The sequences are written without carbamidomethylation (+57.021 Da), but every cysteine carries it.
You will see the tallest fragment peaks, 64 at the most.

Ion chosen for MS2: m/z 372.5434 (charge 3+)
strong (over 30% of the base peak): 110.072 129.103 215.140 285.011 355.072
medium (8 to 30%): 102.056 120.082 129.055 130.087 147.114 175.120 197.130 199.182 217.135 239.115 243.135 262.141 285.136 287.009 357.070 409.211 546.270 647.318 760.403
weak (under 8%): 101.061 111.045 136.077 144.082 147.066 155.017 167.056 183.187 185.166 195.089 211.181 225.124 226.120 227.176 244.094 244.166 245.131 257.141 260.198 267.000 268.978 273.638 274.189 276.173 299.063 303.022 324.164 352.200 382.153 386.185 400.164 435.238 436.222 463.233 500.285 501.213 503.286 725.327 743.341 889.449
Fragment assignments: 129.103 y1-H2O | 110.072 imm. H | 147.114 y1 | 199.182 a2 | 120.082 imm. F | 130.087 y1-NH3 | 409.211 y3 | 647.318 y5 | 546.270 y4 | 102.056 imm. E | 262.141 y2 | 760.403 y6 | 436.222 y7-H2O++ | 386.185 int(THF) | 352.200 int(LTH) | 400.164 int(HFD) | 889.449 y7 | 273.638 y4++ | 227.176 b2 | 501.213 int(THFD) | 324.164 y5++
Peptide matches:
1. LLELTHFDK	0.99
Calculated monoisotopic mass: 1114.6023 Da; Precursor mass error: +5.5 ppm; Cleavages seen: 7 of 8; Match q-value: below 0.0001; Taxon: Candida albicans; Neutral mass: 1114.608 Da; Order not shown by the fragments: none

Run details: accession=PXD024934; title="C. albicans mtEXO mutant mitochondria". The sample comes from Candida albicans. The sample: material: isolated mitochondria; extract: FASP trypsin digest. Cleaved with trypsin. The measurements used LTQ Orbitrap Elite as the mass spectrometer and HCD for fragmentation.